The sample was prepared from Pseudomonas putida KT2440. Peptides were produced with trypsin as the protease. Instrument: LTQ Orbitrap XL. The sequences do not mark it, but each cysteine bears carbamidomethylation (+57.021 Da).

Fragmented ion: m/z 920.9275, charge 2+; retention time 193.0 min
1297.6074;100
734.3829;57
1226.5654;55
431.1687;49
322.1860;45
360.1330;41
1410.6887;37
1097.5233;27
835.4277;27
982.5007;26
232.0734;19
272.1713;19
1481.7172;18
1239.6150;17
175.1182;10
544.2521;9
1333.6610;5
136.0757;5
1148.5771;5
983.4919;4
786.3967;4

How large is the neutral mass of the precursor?
Computed: 1839.840 Da. Method: (m/z − 1.00728) × 2.

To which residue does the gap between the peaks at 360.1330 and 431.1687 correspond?
The step is 71.0357; alanine (A) has residue mass 71.0371 and matches it.

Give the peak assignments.
175.1182 (y1 +R) | 322.1860 (y2 +F) | 734.3829 (y6) | 835.4277 (y7 +T) | 982.5007 (y8 +F) | 1097.5233 (y9 +D) | 1226.5654 (y10 +E) | 1297.6074 (y11 +A) | 1410.6887 (y12 +L) | 1481.7172 (y13 +A) | 232.0734 (b2 +AC) | 360.1330 (b3 +Q) | 431.1687 (b4 +A) | 544.2521 (b5 +L)

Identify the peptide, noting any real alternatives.
1. ACQALAEDFTPLSDFR, 99%